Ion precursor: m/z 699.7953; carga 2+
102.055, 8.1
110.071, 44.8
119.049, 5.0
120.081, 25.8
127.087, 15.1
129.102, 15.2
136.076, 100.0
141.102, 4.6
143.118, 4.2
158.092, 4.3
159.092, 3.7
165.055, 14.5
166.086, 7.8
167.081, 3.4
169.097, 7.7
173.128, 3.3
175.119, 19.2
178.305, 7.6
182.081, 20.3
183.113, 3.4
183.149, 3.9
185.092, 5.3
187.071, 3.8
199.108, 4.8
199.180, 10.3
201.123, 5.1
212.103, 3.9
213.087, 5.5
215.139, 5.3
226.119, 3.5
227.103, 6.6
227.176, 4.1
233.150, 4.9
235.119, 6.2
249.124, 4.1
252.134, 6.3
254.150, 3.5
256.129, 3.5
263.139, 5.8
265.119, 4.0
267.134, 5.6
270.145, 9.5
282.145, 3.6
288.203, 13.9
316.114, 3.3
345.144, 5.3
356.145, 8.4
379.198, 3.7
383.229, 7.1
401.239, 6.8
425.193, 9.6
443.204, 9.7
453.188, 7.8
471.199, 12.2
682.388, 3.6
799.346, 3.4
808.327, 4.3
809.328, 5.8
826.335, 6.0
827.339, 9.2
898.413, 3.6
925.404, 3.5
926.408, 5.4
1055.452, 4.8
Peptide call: EGFHPEEVEYY
Estimated probability: 90%
Other possibilities: -
Chemical formula: C65H83N13O22 | Explained intensity: 48% | Bond coverage: 6 of 10 | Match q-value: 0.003 | Protein match: CD109 antigen (O3P69_012881, A0AAW0TS21) | Location: 679-689 | Protein's organism: Scylla paramamosain | Precursor neutral mass: 1397.576 Da | Peptide ends: one end was not made by the enzyme | Stretches of unproven order: E1-G2, F3-H4, P5-E7
Ions assigned: 136.08 Imm-Y | 110.07 Imm-H | 120.08 Imm-F | 182.08 y(1)+ | 471.20 b(4)+ | 443.20 a(4)+ | 356.15 int PEE | 102.06 a(1)+ | 453.19 b(4)-H2O+ | 227.10 int PE | 235.12 int HP | 826.34 b(7)+ | 345.14 y(2)+ | 199.11 int PE-CO | 808.33 b(7)-H2O+ | 187.07 b(2)+ | 925.40 b(8)+

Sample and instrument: Sample species: Scylla paramamosain. The protease here was trypsin. These are HCD spectra acquired on Orbitrap Fusion Lumos.